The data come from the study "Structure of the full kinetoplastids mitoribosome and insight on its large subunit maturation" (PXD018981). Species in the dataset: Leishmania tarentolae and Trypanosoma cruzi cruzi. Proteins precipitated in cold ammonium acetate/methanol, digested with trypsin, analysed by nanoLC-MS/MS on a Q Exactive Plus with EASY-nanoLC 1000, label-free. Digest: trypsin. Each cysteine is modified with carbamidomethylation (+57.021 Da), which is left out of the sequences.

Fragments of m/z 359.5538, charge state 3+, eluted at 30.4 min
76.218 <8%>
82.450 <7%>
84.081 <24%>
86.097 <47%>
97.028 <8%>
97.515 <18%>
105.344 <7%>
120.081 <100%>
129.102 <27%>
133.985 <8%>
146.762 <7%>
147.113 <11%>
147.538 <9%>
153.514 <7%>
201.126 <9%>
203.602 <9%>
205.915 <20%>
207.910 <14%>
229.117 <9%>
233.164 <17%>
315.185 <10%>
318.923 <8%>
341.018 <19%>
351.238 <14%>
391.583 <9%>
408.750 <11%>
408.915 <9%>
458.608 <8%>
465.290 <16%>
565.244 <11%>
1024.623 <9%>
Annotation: y1+ +K = 147.11 | y7++ = 351.24 | y8++ +D = 408.75 | y9++ +I = 465.29 | y1-H2O+ = 129.10 | y2-NH3+ = 201.13 | a2+ = 233.16 | int ID = 229.12 | imm. K-NH3 = 84.08 | imm. L/I = 86.10 | imm. F = 120.08
ID: FIDAVKGKAK (90%)
Chemical formula: C50H85N13O13
Mass error: +0.5 ppm
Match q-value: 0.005
Order taken from the database: A4-A9